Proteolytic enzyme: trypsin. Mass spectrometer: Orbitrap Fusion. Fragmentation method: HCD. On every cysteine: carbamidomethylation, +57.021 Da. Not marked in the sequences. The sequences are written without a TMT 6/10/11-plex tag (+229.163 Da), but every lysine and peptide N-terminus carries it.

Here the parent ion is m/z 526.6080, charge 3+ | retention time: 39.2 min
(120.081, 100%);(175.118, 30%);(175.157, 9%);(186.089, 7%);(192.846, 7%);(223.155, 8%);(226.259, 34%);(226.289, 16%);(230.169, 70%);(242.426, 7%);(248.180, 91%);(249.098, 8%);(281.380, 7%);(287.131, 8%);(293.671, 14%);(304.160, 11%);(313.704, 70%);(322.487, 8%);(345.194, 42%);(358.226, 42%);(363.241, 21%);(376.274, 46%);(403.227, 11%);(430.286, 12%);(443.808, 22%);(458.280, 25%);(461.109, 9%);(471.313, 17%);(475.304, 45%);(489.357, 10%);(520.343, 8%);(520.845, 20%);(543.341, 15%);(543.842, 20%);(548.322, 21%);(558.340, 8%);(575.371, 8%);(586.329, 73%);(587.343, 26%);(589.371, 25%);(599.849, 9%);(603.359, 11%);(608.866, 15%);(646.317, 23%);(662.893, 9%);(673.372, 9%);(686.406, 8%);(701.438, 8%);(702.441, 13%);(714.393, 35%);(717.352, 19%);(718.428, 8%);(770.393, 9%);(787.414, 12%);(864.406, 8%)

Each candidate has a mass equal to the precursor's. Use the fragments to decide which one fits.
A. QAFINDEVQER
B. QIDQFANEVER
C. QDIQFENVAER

Best fit: B
Series b and y, matched ions: 3 for A, 10 for B and 7 for C.

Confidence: 0.99
Annotation:
mz,ion
175.118,y1
304.160,y2
403.227,y3
646.317,y5
717.352,y6
864.406,y7
358.226,b1
471.313,b2
586.329,b3
714.393,b4
287.131,y2-NH3
558.340,a3
120.081,immonium F
230.169,tag ion